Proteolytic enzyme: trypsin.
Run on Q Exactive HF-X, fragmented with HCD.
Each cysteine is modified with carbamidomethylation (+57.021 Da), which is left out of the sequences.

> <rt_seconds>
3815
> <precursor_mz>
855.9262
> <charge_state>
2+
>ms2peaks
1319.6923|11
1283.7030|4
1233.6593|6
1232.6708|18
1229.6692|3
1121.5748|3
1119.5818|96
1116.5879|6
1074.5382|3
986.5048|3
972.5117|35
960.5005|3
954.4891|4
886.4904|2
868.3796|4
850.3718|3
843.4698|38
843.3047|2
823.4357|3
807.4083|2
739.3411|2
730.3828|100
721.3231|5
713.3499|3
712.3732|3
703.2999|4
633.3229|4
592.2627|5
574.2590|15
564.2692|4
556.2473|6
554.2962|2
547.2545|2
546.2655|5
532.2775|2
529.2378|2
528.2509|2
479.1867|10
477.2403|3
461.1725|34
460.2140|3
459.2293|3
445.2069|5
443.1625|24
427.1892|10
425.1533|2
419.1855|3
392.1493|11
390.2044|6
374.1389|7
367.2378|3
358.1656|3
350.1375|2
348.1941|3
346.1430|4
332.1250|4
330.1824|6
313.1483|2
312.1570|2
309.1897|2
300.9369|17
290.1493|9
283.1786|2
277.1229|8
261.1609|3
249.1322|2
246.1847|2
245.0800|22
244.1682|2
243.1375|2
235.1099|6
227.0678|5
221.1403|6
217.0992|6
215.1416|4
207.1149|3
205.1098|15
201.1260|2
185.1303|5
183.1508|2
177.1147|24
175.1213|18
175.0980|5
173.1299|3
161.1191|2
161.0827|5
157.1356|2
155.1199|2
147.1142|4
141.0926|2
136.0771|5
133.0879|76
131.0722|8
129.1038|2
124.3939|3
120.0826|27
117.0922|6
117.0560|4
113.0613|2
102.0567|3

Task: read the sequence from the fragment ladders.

The precursor is at m/z 855.9262, its charge is 2+, and its neutral mass is 1709.838 Da.

y series, read from the C-terminus, beginning at water plus a proton (19.018):
y1 175.1213: +156.1035 = R
y2 290.1493: +115.0280 = D
y3 419.1855: +129.0362 = E
y4 532.2775: +113.0920 = L/I
y5 633.3229: +101.0454 = T
y6 730.3828: +97.0599 = P
y7 843.4698: +113.0870 = L/I
y8 972.5117: +129.0419 = E
y9 1119.5818: +147.0701 = F
y10 1232.6708: +113.0890 = L/I
y11 1319.6923: +87.0215 = S
Whole peptide (MH+) minus the last y ion: 391.15 = an unread stretch

The b series is read from the N-terminus and starts from a proton (1.007):
b2 245.0800: +244.0727 = a gap that could be D + E, or M(+15.99) + P
b3 392.1493: +147.0693 = F
b4 479.1867: +87.0374 = S
b5 592.2627: +113.0760 = L/I
b6 739.3411: +147.0784 = F
b7 868.3796: +129.0385 = E

That gives {244.0727}FSLFELPTLEDR; these steps do not settle the rest. Any L could be I.

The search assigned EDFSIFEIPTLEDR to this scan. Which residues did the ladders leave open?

ED weighs 244.070, for the gap of 244.0727.
Total: 1709.815 Da calculated, 1709.838 Da from the precursor.

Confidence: 99%
Fragment matches: [(175.1213, "y1"), (290.1493, "y2"), (419.1855, "y3"), (532.2775, "y4"), (633.3229, "y5"), (730.3828, "y6"), (843.4698, "y7"), (972.5117, "y8"), (1119.5818, "y9"), (1232.6708, "y10"), (1319.6923, "y11"), (245.0800, "b2"), (392.1493, "b3"), (479.1867, "b4"), (592.2627, "b5"), (739.3411, "b6"), (868.3796, "b7"), (712.3732, "y6-H2O"), (713.3499, "y6-NH3"), (954.4891, "y8-H2O"), (227.0678, "b2-H2O"), (374.1389, "b3-H2O"), (461.1725, "b4-H2O"), (574.2590, "b5-H2O"), (721.3231, "b6-H2O"), (850.3718, "b7-H2O"), (102.0567, "a1"), (564.2692, "a5"), (173.1299, "SI-CO internal"), (201.1260, "SI internal"), (207.1149, "FS-CO internal"), (215.1416, "TL internal"), (217.0992, "FS-H2O internal"), (235.1099, "FS internal"), (243.1375, "EI internal"), (261.1609, "IF internal"), (277.1229, "FE internal"), (330.1824, "FSI-H2O internal"), (348.1941, "FSI internal"), (350.1375, "DFS internal"), (358.1656, "LED internal"), (390.2044, "IFE internal"), (477.2403, "SIFE internal"), (120.0826, "imm. F")]